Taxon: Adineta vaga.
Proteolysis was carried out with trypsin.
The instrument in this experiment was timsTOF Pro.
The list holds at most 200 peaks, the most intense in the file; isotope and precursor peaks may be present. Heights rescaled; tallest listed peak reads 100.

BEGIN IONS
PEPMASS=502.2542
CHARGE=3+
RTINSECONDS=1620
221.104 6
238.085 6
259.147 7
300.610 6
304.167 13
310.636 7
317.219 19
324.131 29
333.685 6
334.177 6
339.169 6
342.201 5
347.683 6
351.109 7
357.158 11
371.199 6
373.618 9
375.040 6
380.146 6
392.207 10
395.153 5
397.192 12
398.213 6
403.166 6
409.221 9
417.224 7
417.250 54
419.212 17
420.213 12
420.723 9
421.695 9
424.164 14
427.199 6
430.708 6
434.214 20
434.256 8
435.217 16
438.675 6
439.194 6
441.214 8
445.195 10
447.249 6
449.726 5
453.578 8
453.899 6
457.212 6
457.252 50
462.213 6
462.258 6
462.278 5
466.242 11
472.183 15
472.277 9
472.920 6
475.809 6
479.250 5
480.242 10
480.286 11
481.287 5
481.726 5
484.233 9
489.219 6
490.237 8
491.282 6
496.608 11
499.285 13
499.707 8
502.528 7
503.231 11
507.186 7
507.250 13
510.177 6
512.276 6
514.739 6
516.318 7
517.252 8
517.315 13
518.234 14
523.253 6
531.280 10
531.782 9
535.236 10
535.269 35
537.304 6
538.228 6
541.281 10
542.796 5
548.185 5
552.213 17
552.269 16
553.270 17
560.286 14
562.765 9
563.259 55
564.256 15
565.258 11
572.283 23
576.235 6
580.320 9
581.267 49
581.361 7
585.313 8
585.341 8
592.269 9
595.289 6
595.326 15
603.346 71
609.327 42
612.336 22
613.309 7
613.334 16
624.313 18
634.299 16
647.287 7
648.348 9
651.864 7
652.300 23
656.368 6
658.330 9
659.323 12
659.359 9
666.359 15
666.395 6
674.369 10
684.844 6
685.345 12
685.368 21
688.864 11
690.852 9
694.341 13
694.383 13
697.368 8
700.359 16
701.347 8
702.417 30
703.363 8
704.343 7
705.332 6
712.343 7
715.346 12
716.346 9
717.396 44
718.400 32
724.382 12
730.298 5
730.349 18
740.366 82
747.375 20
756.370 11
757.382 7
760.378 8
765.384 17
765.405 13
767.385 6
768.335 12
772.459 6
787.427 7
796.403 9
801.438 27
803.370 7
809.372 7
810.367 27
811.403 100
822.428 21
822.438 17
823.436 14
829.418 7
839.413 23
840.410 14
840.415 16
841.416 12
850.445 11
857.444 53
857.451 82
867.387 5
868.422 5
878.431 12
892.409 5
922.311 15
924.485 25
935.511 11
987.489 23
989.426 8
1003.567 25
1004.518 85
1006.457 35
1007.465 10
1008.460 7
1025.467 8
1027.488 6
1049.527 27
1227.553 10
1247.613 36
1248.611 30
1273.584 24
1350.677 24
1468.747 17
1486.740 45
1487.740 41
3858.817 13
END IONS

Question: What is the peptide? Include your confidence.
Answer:
- EKGEHLAMEYGIK (near certain, 99%)

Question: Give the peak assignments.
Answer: y3 (317.219); internal GEH (324.131); internal YGI (334.177); b6-NH3^2+ (339.169); b6^2+ (347.683); y7-H2O^2+ (397.192); y4 (480.286); y4 M+1 (481.287); y9^2+ (531.280); y9^2+ M+1 (531.782); a5 (553.270); b5-H2O (563.259); b5 (581.267); y5 (609.327); y11^2+ (624.313); a6 (666.359); b6 (694.341); y6 (740.366); b7-H2O (747.375); b7 (765.384); y7 (811.403); b8-H2O (878.431); y8 (924.485); b9 (1025.467); b11-H2O (1227.553); y11 (1247.613); y11 M+1 (1248.611)